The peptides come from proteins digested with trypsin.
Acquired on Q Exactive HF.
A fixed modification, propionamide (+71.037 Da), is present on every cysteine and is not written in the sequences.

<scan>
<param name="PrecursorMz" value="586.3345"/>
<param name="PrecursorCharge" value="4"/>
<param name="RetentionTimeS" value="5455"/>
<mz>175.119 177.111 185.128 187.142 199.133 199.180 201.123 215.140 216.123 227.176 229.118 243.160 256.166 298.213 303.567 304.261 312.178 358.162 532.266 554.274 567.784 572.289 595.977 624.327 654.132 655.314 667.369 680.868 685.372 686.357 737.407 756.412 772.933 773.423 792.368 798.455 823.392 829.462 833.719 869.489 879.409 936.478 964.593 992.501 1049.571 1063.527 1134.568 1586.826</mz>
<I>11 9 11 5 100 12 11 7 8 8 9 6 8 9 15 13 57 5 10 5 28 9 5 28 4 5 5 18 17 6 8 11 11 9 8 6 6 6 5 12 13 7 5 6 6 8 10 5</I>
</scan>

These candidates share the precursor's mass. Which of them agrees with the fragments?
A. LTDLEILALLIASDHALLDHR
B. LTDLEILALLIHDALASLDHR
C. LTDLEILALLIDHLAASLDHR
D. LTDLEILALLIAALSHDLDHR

Answer: D

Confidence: 0.99
Identified fragments: y1+ at 175.119; int LA at 185.128; a2+ at 187.142; int IL-CO at 199.180; int LS at 201.123; b2+ at 215.140; int IL at 227.176; int DL at 229.118; int IAA at 256.166; int ILA at 298.213; y2+ at 312.178; int DLE at 358.162; y9++ at 532.266; b5-H2O+ at 554.274; y10++ at 567.784; b5+ at 572.289; y11++ at 624.327; y5+ at 655.314; b6-H2O+ at 667.369; y12++ at 680.868; b6+ at 685.372; y13++ at 737.407; y14++ at 772.933; y6+ at 792.368; b7+ at 798.455; y15++ at 829.462; b8+ at 869.489; y7+ at 879.409; y8+ at 992.501; y9+ at 1063.527; y10+ at 1134.568